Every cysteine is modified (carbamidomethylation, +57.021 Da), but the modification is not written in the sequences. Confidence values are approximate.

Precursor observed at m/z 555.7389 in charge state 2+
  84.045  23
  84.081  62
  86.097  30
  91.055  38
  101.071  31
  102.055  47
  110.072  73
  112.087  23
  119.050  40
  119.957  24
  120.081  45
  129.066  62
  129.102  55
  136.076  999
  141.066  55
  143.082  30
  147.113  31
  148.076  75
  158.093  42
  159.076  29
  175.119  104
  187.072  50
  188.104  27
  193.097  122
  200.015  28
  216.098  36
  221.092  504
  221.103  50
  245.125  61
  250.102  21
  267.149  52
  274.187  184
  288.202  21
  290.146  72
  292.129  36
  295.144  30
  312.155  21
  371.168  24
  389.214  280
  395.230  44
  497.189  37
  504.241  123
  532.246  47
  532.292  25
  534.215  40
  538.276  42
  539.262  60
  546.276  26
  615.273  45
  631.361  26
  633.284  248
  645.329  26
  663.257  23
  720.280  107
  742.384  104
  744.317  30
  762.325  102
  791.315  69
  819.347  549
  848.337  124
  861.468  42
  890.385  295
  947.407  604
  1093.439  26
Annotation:
* 274.19 = y2
* 389.21 = y3
* 504.24 = y4
* 633.28 = y5
* 762.33 = y6
* 819.35 = y7
* 890.39 = y8
* 947.41 = y9
* 221.09 = b2
* 292.13 = b3
* 615.27 = y5-H2O
* 744.32 = y6-H2O
* 193.10 = a2
* 101.07 = GA-CO internal
* 129.07 = GA internal
* 159.08 = GE-CO internal
* 187.07 = GE internal
* 84.05 = imm E-H2O
* 102.06 = imm E
* 112.09 = imm R-NH3
* 136.08 = imm Y
Putative peptide: YGAGEEDDRV (99%)
Chemical formula: C45H67N13O20
Calculated mass: 1109.4625 Da
Mass error: +0.6 ppm
Intensity explained: 69%
Backbone bonds with an ion: 8 of 9
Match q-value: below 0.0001
Precursor neutral mass: 1109.463 Da

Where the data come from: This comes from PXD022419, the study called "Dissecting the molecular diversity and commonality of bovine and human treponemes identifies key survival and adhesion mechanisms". Protein digestion was performed with trypsin. Measured on Q Exactive.